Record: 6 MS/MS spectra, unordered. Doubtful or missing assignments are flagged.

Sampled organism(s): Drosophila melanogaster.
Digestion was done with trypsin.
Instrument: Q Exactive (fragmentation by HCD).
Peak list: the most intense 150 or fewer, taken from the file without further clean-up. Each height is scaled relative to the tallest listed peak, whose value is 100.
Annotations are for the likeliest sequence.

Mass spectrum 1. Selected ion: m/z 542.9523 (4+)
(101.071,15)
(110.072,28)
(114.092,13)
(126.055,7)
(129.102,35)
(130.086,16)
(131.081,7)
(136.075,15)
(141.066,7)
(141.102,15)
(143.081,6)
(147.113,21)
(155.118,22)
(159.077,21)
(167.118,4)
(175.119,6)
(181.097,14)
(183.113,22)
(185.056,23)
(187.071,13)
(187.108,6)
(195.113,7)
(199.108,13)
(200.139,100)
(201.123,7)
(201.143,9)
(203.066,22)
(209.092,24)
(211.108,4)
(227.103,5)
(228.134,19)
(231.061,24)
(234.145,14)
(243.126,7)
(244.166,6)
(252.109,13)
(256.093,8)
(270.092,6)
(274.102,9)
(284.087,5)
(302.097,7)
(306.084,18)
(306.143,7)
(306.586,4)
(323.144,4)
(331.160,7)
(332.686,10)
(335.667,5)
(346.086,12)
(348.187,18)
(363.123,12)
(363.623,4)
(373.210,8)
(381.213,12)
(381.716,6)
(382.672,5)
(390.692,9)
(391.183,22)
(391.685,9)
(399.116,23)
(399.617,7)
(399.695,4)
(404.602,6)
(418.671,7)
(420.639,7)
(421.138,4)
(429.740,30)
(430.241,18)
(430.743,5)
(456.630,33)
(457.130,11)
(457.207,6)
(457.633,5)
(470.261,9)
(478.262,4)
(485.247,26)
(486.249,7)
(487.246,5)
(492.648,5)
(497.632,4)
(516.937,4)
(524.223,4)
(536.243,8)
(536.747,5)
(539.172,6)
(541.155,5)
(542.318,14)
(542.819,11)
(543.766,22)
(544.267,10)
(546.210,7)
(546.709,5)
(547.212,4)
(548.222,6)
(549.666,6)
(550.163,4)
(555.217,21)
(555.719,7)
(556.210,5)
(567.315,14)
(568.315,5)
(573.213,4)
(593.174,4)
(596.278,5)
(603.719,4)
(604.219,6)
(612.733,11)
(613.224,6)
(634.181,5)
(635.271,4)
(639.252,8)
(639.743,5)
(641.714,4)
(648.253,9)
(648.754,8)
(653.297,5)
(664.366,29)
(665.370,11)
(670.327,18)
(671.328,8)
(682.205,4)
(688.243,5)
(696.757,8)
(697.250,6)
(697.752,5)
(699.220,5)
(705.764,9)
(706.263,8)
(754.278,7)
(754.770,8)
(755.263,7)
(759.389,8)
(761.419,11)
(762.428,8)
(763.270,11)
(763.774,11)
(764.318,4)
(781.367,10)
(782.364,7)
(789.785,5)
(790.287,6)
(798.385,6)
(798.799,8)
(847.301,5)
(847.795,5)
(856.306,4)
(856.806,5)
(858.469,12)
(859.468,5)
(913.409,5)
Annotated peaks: 147.113 y1+ +K; 234.145 y2+ +S; 348.187 y3+ +N; 485.247 y4+ +H; 243.126 y4++; 670.327 y6+ +GQ; 335.667 y6++; 798.385 y7+ +Q; 399.695 y7++; 913.409 y8+ +D; 457.207 y8++; 536.243 y10++ +SA; 612.733 y11++ +D[Cation:Ca]; 648.253 y12++ +A; 705.764 y13++ +D; 763.270 y14++ +D; 798.799 y15++ +A; 856.306 y16++ +D; 228.134 b2+ +NI; 573.213 b5+ +DDD; 129.102 y1-H2O+; 130.086 y1-NH3+; 331.160 y3-NH3+; 596.278 y5-NH3+; 653.297 y6-NH3+; 390.692 y7-H2O++; 391.183 y7-NH3++; 603.719 y11-H2O++; 604.219 y11-NH3++; 696.757 y13-H2O++; 754.278 y14-H2O++; 754.770 y14-NH3++; 789.785 y15-H2O++; 790.287 y15-NH3++; 847.301 y16-H2O++; 211.108 b2-NH3+; 200.139 a2+; 256.093 int(SAD-H2O); 274.102 int(SAD); 302.097 int(DDA); 323.144 int(GQH); 346.086 int(DDD); 101.071 immonium Q; 110.072 immonium H; 201.143 a2+ 13C; 391.685 y7-NH3++ 13C; 486.249 y4+ 13C; 536.747 y10++ 13C; 648.754 y12++ 13C; 671.328 y6+ 13C; 706.263 y13++ 13C; 763.774 y14++ 13C; 856.806 y16++ 13C
Rank 1: NIDDDADDADSADQGQHNSK and a calcium ion in place of two protons (+37.947 Da), position not fixed by the fragments (0.90)
Precursor neutral mass: 2167.780 Da

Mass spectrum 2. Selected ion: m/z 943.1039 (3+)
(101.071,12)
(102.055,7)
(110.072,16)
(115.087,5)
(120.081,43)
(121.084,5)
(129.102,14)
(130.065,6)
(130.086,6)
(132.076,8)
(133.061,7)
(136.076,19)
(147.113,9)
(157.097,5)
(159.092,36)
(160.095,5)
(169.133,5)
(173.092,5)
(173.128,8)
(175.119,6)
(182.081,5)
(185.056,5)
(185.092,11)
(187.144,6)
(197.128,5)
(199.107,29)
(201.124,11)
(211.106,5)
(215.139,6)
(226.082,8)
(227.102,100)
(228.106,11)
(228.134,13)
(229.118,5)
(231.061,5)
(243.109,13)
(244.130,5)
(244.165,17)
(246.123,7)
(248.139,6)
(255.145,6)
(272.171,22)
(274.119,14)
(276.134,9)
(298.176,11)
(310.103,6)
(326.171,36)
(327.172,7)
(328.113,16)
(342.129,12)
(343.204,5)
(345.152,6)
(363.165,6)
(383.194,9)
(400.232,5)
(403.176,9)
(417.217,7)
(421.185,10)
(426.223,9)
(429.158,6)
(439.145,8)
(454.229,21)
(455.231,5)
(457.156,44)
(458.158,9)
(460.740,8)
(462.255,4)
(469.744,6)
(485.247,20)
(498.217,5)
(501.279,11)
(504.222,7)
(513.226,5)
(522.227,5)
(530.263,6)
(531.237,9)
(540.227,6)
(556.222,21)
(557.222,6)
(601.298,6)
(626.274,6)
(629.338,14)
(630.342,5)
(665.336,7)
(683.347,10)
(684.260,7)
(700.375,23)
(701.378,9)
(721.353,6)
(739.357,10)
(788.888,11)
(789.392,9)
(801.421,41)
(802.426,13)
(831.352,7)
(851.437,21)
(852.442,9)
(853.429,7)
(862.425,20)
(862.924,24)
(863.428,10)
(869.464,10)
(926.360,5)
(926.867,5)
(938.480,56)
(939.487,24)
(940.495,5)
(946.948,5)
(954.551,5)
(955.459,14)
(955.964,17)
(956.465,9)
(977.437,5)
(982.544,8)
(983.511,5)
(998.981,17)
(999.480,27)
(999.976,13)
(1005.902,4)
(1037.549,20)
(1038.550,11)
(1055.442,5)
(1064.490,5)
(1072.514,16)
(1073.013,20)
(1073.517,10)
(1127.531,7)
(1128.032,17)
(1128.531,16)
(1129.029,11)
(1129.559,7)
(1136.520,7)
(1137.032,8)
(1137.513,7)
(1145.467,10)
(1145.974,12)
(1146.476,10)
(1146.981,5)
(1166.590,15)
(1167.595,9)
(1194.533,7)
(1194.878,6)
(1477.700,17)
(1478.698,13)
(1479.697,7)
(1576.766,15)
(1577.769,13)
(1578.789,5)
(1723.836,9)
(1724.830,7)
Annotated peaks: 175.119 y1+ +R; 272.171 y2+ +P; 400.232 y3+ +Q; 501.279 y4+ +T; 629.338 y5+ +Q; 700.375 y6+ +A; 801.421 y7+ +T; 938.480 y8+ +H; 469.744 y8++; 1037.549 y9+ +V; 1166.590 y10+ +E; 1477.700 y13+ +D[Dehydrated]DV; 739.357 y13++; 1576.766 y14+ +V; 788.888 y14++; 1723.836 y15+ +F; 862.425 y15++; 955.459 y16++ +W; 998.981 y17++ +S; 1072.514 y18++ +F; 231.061 b2+ +DD; 328.113 b3+ +P; 457.156 b4+ +E; 556.222 b5+ +V; 831.352 b7+ +QF; 255.145 y2-NH3+; 683.347 y6-NH3+; 460.740 y8-H2O++; 853.429 y15-H2O++; 946.948 y16-NH3++; 1127.531 y19-H2O++; 1128.032 y19-NH3++; 310.103 b3-H2O+; 439.145 b4-H2O+; 429.158 a4+; 173.092 int(TA); 199.107 int(PE-CO); 201.124 int(EV-CO); 211.106 int(EV-H2O); 227.102 int(PE); 228.134 int(VQ); 229.118 int(EV); 246.123 int(SW-CO); 248.139 int(QF-CO); 274.119 int(SW); 276.134 int(QF); 326.171 int(PEV); 342.129 int(DPE); 363.165 int(QFS); 403.176 int(FSW-H2O); 421.185 int(FSW); 454.229 int(PEVQ); 601.298 int(PEVQF); 101.071 immonium Q; 102.055 immonium E; 110.072 immonium H; 120.081 immonium F; 159.092 immonium W; 121.084 immonium F 13C; 160.095 immonium W 13C; 228.106 int(PE) 13C; 327.172 int(PEV) 13C; 455.231 int(PEVQ) 13C; 458.158 b4+ 13C; 557.222 b5+ 13C; 630.342 y5+ 13C; 701.378 y6+ 13C; 789.392 y14++ 13C; 802.426 y7+ 13C; 862.924 y15++ 13C; 863.428 y15++ 13C2; 939.487 y8+ 13C; 940.495 y8+ 13C2; 955.964 y16++ 13C; 956.465 y16++ 13C2; 999.480 y17++ 13C; 999.976 y17++ 13C2; 1038.550 y9+ 13C; 1073.013 y18++ 13C; 1073.517 y18++ 13C2; 1128.531 y19-NH3++ 13C; 1129.029 y19-NH3++ 13C2; 1167.595 y10+ 13C; 1478.698 y13+ 13C; 1479.697 y13+ 13C2; 1577.769 y14+ 13C; 1724.830 y15+ 13C
Rank 1: DDPEVQFSWFVD[Dehydrated]DVEVHTAQTQPR (0.45) or DDPEVQFSWFVDD[Dehydrated]VEVHTAQTQPR (0.40)
Precursor neutral mass: 2826.290 Da

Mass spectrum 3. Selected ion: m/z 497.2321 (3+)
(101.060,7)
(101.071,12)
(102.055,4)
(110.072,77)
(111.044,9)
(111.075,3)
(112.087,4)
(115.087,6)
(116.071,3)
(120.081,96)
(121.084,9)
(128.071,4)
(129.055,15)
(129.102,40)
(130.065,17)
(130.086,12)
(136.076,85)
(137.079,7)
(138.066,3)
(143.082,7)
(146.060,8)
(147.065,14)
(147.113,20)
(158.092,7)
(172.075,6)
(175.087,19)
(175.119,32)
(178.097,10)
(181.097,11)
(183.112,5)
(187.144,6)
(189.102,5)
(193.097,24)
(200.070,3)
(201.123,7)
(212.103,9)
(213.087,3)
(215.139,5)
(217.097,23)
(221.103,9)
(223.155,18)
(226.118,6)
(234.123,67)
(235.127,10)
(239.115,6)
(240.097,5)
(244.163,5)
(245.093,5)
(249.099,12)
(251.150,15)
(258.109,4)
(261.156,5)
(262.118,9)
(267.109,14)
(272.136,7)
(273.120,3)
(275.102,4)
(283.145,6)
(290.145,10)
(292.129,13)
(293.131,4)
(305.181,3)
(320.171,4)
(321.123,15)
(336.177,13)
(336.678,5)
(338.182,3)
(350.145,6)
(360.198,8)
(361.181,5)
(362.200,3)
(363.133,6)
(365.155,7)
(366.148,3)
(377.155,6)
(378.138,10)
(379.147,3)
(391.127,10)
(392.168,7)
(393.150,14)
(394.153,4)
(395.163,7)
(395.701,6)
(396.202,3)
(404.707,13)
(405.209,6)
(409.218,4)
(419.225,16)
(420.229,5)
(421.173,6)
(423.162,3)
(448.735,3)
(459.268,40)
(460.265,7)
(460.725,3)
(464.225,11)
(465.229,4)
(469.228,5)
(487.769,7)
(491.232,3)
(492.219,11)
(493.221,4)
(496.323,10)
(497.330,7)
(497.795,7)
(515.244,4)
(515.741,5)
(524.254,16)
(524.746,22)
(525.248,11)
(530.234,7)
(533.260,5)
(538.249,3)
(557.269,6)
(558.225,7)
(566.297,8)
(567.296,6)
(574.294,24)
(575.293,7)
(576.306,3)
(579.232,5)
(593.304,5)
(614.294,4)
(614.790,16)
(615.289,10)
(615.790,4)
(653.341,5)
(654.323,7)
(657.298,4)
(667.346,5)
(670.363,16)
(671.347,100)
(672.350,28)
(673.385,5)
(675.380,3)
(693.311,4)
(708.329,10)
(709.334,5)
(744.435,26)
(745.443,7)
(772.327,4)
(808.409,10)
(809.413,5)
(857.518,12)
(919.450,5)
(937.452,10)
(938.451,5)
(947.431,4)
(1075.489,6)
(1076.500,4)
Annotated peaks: 175.119 y1+ +R; 360.198 y3+ +AN; 459.268 y4+ +V; 574.294 y5+ +N[Deamidated]; 671.347 y6+ +P; 336.177 y6++; 808.409 y7+ +H; 404.707 y7++; 937.452 y8+ +E; 469.228 y8++; 533.260 y9++ +Q; 614.790 y10++ +Y; 262.118 b2+ +NF; 158.092 y1-NH3+; 272.136 y2-NH3+; 557.269 y5-NH3+; 654.323 y6-NH3+; 524.254 y9-H2O++; 524.746 y9-NH3++; 245.093 b2-NH3+; 234.123 a2+; 491.232 p-H2O+++; 213.087 int(PN[Deamidated]); 239.115 int(EH-CO); 240.097 int(QE-H2O); 249.099 int(EH-H2O); 258.109 int(QE); 267.109 int(EH); 292.129 int(YQ); 350.145 int(HPN[Deamidated]); 421.173 int(YQE); 492.219 int(QEHP); 101.071 immonium Q; 102.055 immonium E; 110.072 immonium H; 112.087 immonium R-NH3; 120.081 immonium F; 136.076 immonium Y; 111.075 immonium H 13C; 121.084 immonium F 13C; 137.079 immonium Y 13C; 235.127 a2+ 13C; 293.131 int(YQ) 13C; 336.678 y6++ 13C; 405.209 y7++ 13C; 493.221 int(QEHP) 13C; 525.248 y9-NH3++ 13C; 575.293 y5+ 13C; 615.289 y10++ 13C; 615.790 y10++ 13C2; 672.350 y6+ 13C; 809.413 y7+ 13C; 938.451 y8+ 13C
Rank 1: NFYQEHPN[Deamidated]VANR (0.85) or NFYQEHPNVAN[Deamidated]R (0.10)
Chemical formula: C65H92N20O21 | Explained intensity: 54% | Precursor neutral mass: 1488.674 Da

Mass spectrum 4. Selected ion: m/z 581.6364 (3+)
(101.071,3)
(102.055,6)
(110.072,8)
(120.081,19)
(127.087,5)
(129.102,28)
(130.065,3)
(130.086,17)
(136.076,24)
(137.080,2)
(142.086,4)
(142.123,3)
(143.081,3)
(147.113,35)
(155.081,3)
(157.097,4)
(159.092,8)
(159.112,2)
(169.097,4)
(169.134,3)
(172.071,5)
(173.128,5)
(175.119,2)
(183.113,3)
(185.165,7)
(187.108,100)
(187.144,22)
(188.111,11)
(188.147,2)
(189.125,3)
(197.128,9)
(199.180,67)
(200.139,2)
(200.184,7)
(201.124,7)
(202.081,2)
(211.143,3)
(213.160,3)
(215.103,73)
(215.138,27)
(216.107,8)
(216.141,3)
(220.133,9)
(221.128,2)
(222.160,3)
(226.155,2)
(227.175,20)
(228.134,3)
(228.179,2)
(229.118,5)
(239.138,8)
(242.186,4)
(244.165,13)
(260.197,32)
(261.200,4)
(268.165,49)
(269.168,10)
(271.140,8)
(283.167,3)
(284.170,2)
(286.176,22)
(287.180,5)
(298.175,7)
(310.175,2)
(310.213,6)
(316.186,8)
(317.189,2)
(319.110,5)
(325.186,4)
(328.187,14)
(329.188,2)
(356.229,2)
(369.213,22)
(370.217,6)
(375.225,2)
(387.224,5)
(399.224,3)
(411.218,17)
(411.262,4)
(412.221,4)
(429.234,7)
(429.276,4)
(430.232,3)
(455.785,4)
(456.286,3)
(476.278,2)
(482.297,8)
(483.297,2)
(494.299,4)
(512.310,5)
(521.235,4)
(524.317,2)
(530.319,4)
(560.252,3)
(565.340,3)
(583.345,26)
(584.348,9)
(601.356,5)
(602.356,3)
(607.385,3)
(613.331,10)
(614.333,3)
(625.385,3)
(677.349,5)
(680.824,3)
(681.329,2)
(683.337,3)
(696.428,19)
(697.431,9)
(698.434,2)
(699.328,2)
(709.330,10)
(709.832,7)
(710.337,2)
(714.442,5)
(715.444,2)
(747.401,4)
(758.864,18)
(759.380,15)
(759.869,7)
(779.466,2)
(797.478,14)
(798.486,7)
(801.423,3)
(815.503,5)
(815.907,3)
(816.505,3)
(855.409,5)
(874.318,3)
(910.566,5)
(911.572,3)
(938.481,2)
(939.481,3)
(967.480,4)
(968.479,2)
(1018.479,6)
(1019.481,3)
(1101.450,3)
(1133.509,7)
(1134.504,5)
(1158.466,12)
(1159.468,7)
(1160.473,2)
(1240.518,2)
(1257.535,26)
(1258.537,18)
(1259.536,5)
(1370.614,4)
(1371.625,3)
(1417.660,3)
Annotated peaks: 147.113 y1+ +K; 260.197 y2+ +I; 375.225 y3+ +D; 476.278 y4+ +T; 677.349 y6+ +SN; 1133.509 y10+; 680.824 y12++ +NL; 1417.660 y13+ +G; 709.330 y13++; 758.864 y14++ +V; 227.175 b2+ +LI; 747.401 b7+; 967.480 b9+ +YG; 129.102 y1-H2O+; 130.086 y1-NH3+; 242.186 y2-H2O+; 759.380 y7-NH3+; 199.180 a2+; 271.140 int(VGN); 136.076 immonium Y; 137.080 immonium Y 13C; 200.184 a2+ 13C; 228.179 b2+ 13C; 261.200 y2+ 13C; 681.329 y12++ 13C; 709.832 y13++ 13C; 710.337 y13++ 13C2; 968.479 b9+ 13C; 1134.504 y10+ 13C
Rank 1: LIVGNLDYGVSNTDIK with a sodium ion in place of a proton (+21.982 Da) (unlocalised) (0.90)
Precursor neutral mass: 1741.887 Da

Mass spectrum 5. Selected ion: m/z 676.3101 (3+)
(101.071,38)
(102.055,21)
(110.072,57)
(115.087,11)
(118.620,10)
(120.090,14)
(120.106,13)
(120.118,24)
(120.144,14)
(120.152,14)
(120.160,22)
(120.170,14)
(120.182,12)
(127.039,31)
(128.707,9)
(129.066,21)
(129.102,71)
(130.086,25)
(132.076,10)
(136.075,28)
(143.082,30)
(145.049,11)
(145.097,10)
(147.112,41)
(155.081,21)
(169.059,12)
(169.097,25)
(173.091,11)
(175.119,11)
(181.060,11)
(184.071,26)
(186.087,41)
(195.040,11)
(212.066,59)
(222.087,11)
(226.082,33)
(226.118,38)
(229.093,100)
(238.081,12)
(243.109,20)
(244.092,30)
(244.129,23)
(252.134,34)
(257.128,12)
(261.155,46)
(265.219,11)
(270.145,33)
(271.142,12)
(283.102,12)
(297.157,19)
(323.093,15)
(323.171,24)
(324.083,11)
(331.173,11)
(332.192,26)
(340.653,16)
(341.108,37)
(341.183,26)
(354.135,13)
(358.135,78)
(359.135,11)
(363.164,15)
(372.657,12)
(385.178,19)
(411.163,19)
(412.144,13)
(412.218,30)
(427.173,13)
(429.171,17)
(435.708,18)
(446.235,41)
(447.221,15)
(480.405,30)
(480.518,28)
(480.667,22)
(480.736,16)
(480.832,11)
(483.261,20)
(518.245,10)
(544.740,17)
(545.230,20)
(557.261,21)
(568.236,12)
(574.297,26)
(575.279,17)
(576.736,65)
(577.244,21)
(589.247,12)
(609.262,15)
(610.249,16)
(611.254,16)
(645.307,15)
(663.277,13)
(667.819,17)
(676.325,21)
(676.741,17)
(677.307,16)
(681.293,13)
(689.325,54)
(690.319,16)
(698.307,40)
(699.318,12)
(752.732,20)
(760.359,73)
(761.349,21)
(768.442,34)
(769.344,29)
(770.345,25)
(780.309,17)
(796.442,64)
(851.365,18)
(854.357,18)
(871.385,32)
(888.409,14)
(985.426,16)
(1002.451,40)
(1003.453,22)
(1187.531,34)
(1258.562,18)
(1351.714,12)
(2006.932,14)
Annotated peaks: 147.112 y1+ +K; 261.155 y2+ +N; 332.192 y3+ +A; 446.235 y4+ +N; 574.297 y5+ +Q; 689.325 y6+ +N[Deamidated]; 760.359 y7+ +A; 888.409 y8+ +Q; 1002.451 y9+ +N; 1187.531 y11+ +GQ; 1258.562 y12+ +A; 229.093 b2+ +NN; 358.135 b3+ +E; 698.307 b7+; 769.344 b8+ +A; 129.102 y1-H2O+; 130.086 y1-NH3+; 244.129 y2-NH3+; 557.261 y5-NH3+; 871.385 y8-NH3+; 985.426 y9-NH3+; 212.066 b2-NH3+; 341.108 b3-NH3+; 609.262 b6-H2O+; 610.249 b6-NH3+; 681.293 b7-NH3+; 252.134 int(PAT-H2O); 270.145 int(PAT); 341.183 int(PATA); 412.218 int(PATAA); 429.171 int(NQAN[Deamidated]); 101.071 immonium Q; 102.055 immonium E; 359.135 b3+ 13C; 770.345 b8+ 13C; 1003.453 y9+ 13C
Rank 1: NNEPATAAAGQNQAN[Deamidated]QNANK (0.75) or NNEPATAAAGQNQANQN[Deamidated]ANK (0.15)
Precursor neutral mass: 2025.908 Da

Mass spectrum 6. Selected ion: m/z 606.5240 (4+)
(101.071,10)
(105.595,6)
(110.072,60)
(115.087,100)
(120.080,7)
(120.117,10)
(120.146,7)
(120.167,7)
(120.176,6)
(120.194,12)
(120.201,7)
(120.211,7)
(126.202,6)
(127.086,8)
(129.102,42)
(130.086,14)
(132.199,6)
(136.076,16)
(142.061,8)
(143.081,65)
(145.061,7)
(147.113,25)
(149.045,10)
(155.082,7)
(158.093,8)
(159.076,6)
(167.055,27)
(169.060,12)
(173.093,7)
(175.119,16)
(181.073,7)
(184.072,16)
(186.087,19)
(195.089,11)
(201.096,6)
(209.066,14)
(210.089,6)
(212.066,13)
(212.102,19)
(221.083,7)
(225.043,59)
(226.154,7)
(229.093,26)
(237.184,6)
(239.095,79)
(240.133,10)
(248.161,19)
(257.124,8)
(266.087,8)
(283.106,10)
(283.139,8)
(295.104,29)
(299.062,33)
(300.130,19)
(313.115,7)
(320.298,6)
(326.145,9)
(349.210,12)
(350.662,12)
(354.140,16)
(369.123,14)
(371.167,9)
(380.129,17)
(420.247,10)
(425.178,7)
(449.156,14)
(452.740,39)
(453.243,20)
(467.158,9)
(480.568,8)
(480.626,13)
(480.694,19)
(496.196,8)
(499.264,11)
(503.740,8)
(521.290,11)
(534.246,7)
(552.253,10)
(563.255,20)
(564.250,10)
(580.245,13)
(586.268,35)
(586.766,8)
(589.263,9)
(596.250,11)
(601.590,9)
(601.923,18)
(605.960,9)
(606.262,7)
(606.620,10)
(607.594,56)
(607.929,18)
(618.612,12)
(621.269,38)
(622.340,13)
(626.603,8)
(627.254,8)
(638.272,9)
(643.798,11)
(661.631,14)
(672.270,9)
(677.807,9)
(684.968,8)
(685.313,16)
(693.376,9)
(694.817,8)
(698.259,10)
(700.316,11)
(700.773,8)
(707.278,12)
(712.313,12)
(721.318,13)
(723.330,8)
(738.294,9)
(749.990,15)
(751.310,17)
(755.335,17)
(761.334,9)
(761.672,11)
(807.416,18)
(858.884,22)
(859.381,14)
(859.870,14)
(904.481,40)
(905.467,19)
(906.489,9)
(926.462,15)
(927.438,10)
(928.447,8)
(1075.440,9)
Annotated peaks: 147.113 y1+ +K; 248.161 y2+ +T; 349.210 y3+ +T; 420.247 y4+ +A; 521.290 y5+ +T; 622.340 y6+ +T; 693.376 y7+ +A; 807.416 y8+ +N; 904.481 y9+ +P; 452.740 y9++; 643.798 y13++; 858.884 y18++; 618.612 y19+++ +H; 143.081 b2+ +AA; 257.124 b3+ +N; 371.167 b4+ +N; 129.102 y1-H2O+; 130.086 y1-NH3+; 685.313 y14-H2O++; 721.318 y15-NH3++; 354.140 b4-NH3+; 425.178 b5-NH3+; 552.253 b7-H2O+; 672.270 b15-H2O++; 751.310 b17-H2O++; 115.087 a2+; 283.139 int(APN); 300.130 int(ANN); 110.072 immonium H; 453.243 y9++ 13C; 859.381 y18++ 13C
Rank 1: AANNAAGHGSNATDSSAPNATTATTK with a sodium ion in place of a proton (+21.982 Da) (unlocalised) (0.90)
Precursor neutral mass: 2422.067 Da